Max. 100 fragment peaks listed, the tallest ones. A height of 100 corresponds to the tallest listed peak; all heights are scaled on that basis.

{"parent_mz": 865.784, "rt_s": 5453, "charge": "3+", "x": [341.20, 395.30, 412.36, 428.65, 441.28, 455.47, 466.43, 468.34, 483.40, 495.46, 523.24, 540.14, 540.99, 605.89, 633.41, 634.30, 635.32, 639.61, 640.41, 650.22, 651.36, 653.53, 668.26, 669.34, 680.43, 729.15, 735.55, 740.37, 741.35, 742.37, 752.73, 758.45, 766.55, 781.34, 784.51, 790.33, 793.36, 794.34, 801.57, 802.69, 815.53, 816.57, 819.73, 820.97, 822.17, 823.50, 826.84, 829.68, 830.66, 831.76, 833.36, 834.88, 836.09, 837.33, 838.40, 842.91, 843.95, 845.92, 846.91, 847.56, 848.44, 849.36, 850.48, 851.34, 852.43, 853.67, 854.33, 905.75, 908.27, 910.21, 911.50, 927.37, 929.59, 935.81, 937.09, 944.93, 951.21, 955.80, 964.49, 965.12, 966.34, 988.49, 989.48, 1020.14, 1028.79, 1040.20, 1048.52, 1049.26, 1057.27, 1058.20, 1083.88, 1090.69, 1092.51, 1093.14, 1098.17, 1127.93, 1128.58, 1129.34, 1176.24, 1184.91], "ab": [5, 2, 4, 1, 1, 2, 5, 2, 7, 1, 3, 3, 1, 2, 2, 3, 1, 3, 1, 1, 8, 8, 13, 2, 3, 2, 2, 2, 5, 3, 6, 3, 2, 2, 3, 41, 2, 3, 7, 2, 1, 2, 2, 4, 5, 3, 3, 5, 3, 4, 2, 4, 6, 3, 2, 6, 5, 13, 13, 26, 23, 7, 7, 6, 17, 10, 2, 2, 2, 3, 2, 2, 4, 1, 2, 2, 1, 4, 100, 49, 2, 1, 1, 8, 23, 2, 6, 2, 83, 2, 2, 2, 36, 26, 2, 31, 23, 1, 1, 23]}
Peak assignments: y(20)^2+ at 964.49; y(22)^2+ at 1057.27; y(23)^2+ at 1092.51; y(25)^2+ at 1184.91; y(25)^3+ at 790.33; b(3) at 341.20; b(4) at 412.36; b(5) at 483.40; b(7) at 668.26; y(21)^2+ or b(22)^2+ at 1028.79; y(24)^2+ or b(12) at 1127.93; b(7) isotope at 669.34
Interpretation: NILAAGQPTSSSSLASSLEAAVAAHNK
Estimated confidence: high
Other possibilities: none
Calculated monoisotopic mass: 2594.3300 Da | Bond coverage: 5 of 26 | Protein: Glutathione transferase 3 (GTT3, P39996) | Residues: 205-231 | Neutral mass: 2594.330 Da | Stretches of unproven order: N1-I2, G6-Q7, P8-K27

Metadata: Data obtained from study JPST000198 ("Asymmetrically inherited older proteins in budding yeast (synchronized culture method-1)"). The sample material stems from Saccharomyces cerevisiae. Proteins were proteolysed with trypsin. The mass spectrometer used for acquisition was LTQ Orbitrap. Fragments were measured at unit resolution, so match them within 0.5 m/z.